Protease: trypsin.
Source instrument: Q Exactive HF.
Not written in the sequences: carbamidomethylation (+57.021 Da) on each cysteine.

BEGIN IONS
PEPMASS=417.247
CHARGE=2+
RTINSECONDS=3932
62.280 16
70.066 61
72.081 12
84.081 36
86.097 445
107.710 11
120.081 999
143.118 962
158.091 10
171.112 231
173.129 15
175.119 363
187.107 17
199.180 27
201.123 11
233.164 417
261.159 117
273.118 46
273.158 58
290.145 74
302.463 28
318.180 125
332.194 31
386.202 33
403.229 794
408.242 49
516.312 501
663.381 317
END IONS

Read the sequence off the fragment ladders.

A precursor at m/z 417.247 with charge 2+ means a neutral mass of 832.479 Da.

With water plus a proton (19.018) as the starting point, the y ladder from the C-terminus reads:
y1 175.119: +156.101 = R
y2 290.145: +115.026 = D
y3 403.229: +113.084 = L/I
y4 516.312: +113.083 = L/I
y5 663.381: +147.069 = F
Delta (MH+ - last y): 170.11 = perhaps A + V, or G + L/I (order unknown)

The b series goes from the N-terminus, and its starting value is a proton (1.007):
b2 171.112: +170.105 = perhaps A + V, or G + L/I (order unknown)
b3 318.180: +147.068 = F

Combined: [gap 170.105]FLLDR. These steps give only the mass of each gap. I and L are not distinguished.

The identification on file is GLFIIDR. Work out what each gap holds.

- GL: calculated 170.106, observed 170.105
Whole peptide: calculated 832.481 Da, measured 832.479.

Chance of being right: 99%
Annotated peaks:
120.081 Imm-F
143.118 a2
403.229 y3
516.312 y4
86.097 Imm-L/I
233.164 int LF-CO
175.119 y1
663.381 y5
171.112 b2
318.180 b3
261.159 int LF
290.145 y2
408.242 p-H2O++
273.118 y2-NH3
386.202 y3-NH3
332.194 y5++
158.091 y1-NH3